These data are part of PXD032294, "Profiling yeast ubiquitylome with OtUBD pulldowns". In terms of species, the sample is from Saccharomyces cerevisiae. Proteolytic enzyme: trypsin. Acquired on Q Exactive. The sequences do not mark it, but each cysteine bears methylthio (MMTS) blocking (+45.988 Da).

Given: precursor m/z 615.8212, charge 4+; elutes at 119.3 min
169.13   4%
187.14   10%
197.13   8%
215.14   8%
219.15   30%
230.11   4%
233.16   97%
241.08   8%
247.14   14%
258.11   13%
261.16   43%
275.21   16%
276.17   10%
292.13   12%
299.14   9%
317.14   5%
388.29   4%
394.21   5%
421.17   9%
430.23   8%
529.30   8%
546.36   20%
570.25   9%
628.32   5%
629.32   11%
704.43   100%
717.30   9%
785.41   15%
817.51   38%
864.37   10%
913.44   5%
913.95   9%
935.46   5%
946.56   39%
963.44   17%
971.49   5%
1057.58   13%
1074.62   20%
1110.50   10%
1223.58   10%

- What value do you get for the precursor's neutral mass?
  Take the m/z, subtract 1.00728, multiply what remains by 4, and you get 2459.256 Da.

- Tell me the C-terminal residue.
  K (lysine).

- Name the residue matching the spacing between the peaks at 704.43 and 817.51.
  The difference is 113.08, which corresponds to leucine or isoleucine (L/I), residue mass 113.08.

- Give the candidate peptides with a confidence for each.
  1) LFVFKTEDNEYQEISASALKK	99%

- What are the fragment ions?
  275.21  y2
388.29  y3
546.36  y5
704.43  y7
817.51  y8
946.56  y9
1074.62  y10
913.44  y16++
261.16  b2
1223.58  b10
1057.58  y10-NH3
529.30  y10-NH3++
233.16  a2
219.15  internal FV-CO
230.11  internal ASA
247.14  internal FV
258.11  internal QE
276.17  internal FK
292.13  internal YQ
317.14  internal SASA
394.21  internal FVF
421.17  internal EYQ
913.95  y16++ 13C

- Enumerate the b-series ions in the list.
  b2 and b10.

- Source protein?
  Asparagine--tRNA ligase, cytoplasmic (DED81, P38707), residues 46 to 66.